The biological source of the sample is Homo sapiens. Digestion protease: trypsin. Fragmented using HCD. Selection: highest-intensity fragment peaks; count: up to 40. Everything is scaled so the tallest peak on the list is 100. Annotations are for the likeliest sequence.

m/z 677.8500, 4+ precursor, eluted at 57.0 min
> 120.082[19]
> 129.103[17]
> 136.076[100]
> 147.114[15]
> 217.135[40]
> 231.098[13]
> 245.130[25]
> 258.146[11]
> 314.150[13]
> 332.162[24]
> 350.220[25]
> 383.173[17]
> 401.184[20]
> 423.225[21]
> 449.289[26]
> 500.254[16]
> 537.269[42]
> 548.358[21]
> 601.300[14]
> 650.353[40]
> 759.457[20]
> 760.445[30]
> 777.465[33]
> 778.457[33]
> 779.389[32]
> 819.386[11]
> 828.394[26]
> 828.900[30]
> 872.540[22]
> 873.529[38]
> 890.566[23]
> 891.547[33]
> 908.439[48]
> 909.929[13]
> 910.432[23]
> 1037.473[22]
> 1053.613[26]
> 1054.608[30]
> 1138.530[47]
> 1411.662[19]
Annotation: 147.114 [y1 +K] | 423.225 [y3 +FE] | 537.269 [y4 +N] | 650.353 [y5 +L] | 779.389 [y6 +E] | 908.439 [y7 +E] | 1037.473 [y8 +E] | 1138.530 [y9 +T] | 1411.662 [y12 +SSV] | 828.394 [y14 2+ +PF] | 909.929 [y15 2+ +Y] | 350.220 [b3 +VLH] | 449.289 [b4 +V] | 548.358 [b5 +V] | 777.465 [b7 +QT] | 1053.613 [b9 +LY] | 129.103 [y1-H2O] | 258.146 [y2-H2O] | 819.386 [y14-H2O 2+] | 759.457 [b7-H2O] | 760.445 [b7-NH3] | 872.540 [b8-H2O] | 873.529 [b8-NH3] | 217.135 [int(PF-CO)] | 231.098 [int(TE)] | 245.130 [int(PF)] | 314.150 [int(PFS-H2O)] | 332.162 [int(PFS)] | 120.082 [immonium F] | 136.076 [immonium Y] | 828.900 [y14 2+ isotope] | 910.432 [y15 2+ isotope] | 1054.608 [b9 isotope]
Possible sequences:
1) VLHVVQTLYPFSSVTEEELNFEK: fairly confident, 90%
Mods: none
Elemental formula: C125H190N28O39
Theoretical neutral mass: 2707.3745 Da
Precursor mass error: -1.3 ppm
Observed mass: 2707.371 Da